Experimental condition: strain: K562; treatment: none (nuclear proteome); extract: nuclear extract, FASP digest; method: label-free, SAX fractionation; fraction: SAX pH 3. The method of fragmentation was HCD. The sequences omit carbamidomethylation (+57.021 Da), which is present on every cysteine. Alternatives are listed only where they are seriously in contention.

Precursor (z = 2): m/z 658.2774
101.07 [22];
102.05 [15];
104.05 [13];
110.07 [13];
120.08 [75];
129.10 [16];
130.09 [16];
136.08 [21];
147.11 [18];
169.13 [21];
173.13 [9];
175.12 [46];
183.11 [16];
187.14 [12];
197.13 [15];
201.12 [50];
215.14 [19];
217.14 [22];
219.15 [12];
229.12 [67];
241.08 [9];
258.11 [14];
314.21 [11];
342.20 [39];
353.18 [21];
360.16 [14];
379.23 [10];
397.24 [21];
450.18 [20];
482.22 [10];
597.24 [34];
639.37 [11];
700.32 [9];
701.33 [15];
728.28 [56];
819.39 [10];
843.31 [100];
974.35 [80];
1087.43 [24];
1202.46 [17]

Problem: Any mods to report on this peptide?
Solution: No, none.

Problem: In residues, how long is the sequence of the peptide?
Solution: It has 10 residues.

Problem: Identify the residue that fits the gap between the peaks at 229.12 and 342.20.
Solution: Between the peaks lies a gap of 113.08, matching leucine or isoleucine (L/I), for which the residue mass is 113.08.

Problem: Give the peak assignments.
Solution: 175.12 y1, 450.18 y3, 597.24 y4, 728.28 y5, 843.31 y6, 974.35 y7, 1087.43 y8, 1202.46 y9, 229.12 b2, 342.20 b3, 201.12 a2, 314.21 a3, 360.16 int DIM, 104.05 immonium M, 120.08 immonium F

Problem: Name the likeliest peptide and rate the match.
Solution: LDIMDMFCDR
Confidence in the match: 0.99
Other contenders: n/a

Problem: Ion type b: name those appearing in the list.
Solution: b2 and b3.

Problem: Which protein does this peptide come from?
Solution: Mediator of RNA polymerase II transcription subunit 24 (MED24, O75448), residues 98 to 107.

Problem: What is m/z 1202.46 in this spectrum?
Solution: m/z 1202.46 is y9: the last 9 residues (DIMDMFCDR), charge 1+.

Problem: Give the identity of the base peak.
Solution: You are looking at y6 at m/z 843.31, which corresponds to the last 6 residues (DMFCDR), charge 1+.